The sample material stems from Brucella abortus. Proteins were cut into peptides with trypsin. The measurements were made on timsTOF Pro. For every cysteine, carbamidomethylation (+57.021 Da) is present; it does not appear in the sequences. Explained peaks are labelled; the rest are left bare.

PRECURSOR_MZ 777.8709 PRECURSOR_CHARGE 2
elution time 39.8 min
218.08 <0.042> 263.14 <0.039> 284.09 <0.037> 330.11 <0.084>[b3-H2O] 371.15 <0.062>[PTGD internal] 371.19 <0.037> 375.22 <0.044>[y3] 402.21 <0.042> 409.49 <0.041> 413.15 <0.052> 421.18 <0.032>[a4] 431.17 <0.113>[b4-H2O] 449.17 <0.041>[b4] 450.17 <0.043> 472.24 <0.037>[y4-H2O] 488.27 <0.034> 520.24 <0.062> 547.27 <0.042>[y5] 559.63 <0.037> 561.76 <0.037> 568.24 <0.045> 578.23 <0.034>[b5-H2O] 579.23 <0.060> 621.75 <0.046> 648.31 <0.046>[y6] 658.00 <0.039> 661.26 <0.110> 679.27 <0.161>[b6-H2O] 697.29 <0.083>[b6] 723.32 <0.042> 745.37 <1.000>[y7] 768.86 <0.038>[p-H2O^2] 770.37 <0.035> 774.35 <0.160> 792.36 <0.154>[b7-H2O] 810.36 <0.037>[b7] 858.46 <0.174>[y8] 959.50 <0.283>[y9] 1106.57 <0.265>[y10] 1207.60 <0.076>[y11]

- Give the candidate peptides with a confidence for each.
  #1 TDMTFTIPTGDIDK | 99%

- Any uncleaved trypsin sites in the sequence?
  No missed cleavages.

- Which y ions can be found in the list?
  y3, y5, y6, y7, y8, y9, y10 and y11.

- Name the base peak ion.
  Ion: y7. m/z: 745.37. Corresponds to the last 7 residues (PTGDIDK), charge 1+.

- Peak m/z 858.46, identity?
  The identity of the m/z 858.46 peak is y8: the last 8 residues (IPTGDIDK), charge 1+.